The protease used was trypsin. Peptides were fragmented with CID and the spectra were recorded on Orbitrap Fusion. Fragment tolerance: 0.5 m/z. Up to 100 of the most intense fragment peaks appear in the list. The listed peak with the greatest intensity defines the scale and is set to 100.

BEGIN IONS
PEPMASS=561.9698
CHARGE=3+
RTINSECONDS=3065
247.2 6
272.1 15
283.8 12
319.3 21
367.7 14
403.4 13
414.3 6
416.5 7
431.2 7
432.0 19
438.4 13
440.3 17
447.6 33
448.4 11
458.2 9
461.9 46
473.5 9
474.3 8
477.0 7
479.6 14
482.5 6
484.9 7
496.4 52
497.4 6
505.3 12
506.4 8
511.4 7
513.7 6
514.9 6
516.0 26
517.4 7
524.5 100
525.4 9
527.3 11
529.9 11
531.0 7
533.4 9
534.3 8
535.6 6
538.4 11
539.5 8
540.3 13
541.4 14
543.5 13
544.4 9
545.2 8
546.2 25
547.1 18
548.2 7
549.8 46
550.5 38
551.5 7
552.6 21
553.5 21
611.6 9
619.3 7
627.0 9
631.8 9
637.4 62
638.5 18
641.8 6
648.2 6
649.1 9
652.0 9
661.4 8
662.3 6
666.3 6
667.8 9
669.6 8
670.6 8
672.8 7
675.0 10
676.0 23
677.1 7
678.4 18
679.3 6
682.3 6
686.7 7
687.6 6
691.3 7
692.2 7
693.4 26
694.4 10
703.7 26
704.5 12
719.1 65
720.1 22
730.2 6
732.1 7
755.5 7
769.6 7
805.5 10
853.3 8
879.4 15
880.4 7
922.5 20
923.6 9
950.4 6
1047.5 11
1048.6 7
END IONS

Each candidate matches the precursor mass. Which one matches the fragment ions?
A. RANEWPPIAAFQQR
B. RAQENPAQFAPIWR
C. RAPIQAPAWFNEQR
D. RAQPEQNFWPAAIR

(C)

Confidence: 0.99
Matched peaks: 524.5 y8²⁺, 637.4 b6, 496.4 b9²⁺, 693.4 y5, 546.2 y4, 319.3 b6²⁺, 638.5 b6 13C, 440.3 y6²⁺, 879.4 y6, 367.7 b7²⁺, 403.4 b8²⁺, 283.8 b5²⁺, 1047.5 y8, 694.4 y5 13C, 805.5 b8, 627.0 b11²⁺, 691.3 b12²⁺, 1048.6 y8 13C, 880.4 y6 13C, 619.3 b6-H2O, 950.4 y7